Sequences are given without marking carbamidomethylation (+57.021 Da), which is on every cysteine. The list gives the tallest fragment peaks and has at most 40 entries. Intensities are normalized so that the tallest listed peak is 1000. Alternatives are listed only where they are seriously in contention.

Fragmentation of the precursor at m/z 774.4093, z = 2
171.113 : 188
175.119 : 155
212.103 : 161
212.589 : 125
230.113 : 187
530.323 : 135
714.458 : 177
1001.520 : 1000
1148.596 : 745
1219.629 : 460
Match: VASAAFGDDALILER
Probability correct: 99%
Other possibilities: none
Chemical formula: C68H110N18O23
Monoisotopic mass: 1546.7991 Da
Precursor mass error: +3.2 ppm
Explained intensity: 96%
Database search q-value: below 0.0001
Measured neutral mass: 1546.804 Da
Identified fragments: 171.11 = b2; 175.12 = y1; 212.10 = internal ASA-H2O; 230.11 = internal ASA; 530.32 = y4; 714.46 = y6; 1001.52 = y9; 1148.60 = y10; 1219.63 = y11

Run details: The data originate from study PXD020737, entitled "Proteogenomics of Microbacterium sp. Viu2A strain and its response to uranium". The sample was obtained from Microbacterium sp. The sample: strain: Viu2A. Protease: trypsin. The experiment used Q Exactive HF as its mass spectrometer.